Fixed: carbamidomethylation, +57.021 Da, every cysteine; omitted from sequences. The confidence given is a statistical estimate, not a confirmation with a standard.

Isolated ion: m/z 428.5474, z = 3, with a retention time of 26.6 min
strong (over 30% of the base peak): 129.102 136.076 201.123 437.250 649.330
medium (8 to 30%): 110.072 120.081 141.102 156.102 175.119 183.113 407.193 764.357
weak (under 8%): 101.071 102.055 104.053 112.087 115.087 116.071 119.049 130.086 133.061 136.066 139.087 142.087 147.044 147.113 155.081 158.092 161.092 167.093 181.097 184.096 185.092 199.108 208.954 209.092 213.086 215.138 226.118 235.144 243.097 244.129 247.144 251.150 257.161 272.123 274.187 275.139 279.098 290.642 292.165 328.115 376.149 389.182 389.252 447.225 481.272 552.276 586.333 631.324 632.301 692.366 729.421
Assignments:
175.119  y(1)
274.187  y(2)
437.250  y(3)
552.276  y(4)
649.330  y(5)
764.357  y(6)
158.092  y(1)-NH3
257.161  y(2)-NH3
631.324  y(5)-H2O
632.301  y(5)-NH3
201.123  a(2)
185.092  internal-DP-CO
213.086  internal-DP
244.129  internal-KD
279.098  internal-DY
292.165  internal-YK
328.115  internal-DPD
376.149  internal-PDY
407.193  internal-YKD
112.087  immonium R-NH3
136.076  immonium Y
Best candidate: DIYKDPDYVR - highly likely
Modified residues: none | Monoisotopic mass: 1282.6194 Da | Bond coverage: 6 of 9 | Measured neutral mass: 1282.620 Da | Residues the ladder does not order: D1-K4

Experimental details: Organism of origin: Homo sapiens. Recorded for this sample: strain: HUVEC (primary human umbilical vein endothelial cells); material: endothelial cells; treatment: interleukin 1-beta; extract: cytoplasmic fraction; method: Q Exactive, data-dependent acquisition, label-free. Enzyme: trypsin. Peptide fragmentation: HCD.